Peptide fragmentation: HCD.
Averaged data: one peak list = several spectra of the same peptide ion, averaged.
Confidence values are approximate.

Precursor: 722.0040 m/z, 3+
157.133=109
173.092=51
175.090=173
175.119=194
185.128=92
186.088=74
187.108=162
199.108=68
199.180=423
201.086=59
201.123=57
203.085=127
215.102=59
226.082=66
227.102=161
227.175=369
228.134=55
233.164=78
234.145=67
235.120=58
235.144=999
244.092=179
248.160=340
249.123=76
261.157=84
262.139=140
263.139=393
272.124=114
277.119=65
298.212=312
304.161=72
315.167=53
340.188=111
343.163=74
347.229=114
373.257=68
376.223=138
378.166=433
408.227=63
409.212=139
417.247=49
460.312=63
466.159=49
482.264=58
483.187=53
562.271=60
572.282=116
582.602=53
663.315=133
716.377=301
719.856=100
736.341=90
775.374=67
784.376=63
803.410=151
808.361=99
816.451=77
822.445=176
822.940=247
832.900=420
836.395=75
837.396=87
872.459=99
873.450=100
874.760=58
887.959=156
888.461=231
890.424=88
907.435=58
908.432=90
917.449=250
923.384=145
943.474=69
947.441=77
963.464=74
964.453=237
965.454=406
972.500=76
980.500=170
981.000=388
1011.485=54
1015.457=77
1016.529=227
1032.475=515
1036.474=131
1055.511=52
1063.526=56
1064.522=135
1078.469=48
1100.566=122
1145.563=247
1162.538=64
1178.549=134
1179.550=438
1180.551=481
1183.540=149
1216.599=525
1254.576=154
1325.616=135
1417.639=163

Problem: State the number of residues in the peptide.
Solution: 19 amino acid residues.

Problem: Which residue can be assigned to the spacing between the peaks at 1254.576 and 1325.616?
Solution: Peak-to-peak difference 71.040; matches alanine (A), residue mass 71.037.

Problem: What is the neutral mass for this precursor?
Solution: From (m/z − 1.00728) × 3 we get 2162.990 Da.

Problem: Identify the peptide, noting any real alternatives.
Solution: AAENNPELAAFIDEC(+57.02)RN(+0.98)TK - 99%

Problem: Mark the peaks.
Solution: y3-18(2+) at 173.092; y2 at 248.160; b3 at 272.124; b5-17 at 483.187; y11(2+) at 663.315; y12(2+) at 719.856; y13-18(2+) at 775.374; y13(2+) at 784.376; y6 at 808.361; y14(2+) at 832.900; y7 at 923.384; y8 at 1036.474; y9 at 1183.540; y10 at 1254.576; y11 at 1325.616

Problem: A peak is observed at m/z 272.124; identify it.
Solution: m/z: 272.124 | Ion: b3 | Description: the first 3 residues (AAE), charge 1+

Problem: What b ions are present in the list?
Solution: b3.

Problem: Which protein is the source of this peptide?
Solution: Leucine--tRNA ligase (leuS, P07813), residues 271 to 289.